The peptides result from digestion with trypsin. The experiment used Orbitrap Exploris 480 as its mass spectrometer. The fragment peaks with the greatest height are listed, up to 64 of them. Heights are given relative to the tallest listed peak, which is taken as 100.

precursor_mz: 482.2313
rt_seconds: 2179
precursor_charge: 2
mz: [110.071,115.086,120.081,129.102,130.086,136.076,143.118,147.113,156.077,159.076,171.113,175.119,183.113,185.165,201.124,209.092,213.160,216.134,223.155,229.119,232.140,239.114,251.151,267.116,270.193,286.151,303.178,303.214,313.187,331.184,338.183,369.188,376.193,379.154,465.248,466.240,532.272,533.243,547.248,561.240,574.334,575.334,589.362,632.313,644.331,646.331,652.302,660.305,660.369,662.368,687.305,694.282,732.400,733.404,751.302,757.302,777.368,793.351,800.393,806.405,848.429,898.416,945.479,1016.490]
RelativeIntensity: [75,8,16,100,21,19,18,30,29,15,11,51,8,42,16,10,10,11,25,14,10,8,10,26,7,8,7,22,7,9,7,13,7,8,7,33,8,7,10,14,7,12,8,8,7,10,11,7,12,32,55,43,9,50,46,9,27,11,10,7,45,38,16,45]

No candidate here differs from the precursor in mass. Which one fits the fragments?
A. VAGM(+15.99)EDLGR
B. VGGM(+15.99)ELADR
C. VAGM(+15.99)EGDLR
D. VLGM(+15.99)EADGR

D, peptide VLGM(+15.99)EADGR. How many b and y ions match? 4 for A, 1 for B, 4 for C and 6 for D.

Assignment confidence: strong
Peak annotations: y1 (175.119) | y2 (232.140) | y5 (547.248) | y6 (694.282) | y7 (751.302) | b2 (213.160) | y7-CH4SO (687.305) | y8-CH4SO (800.393) | a2 (185.165)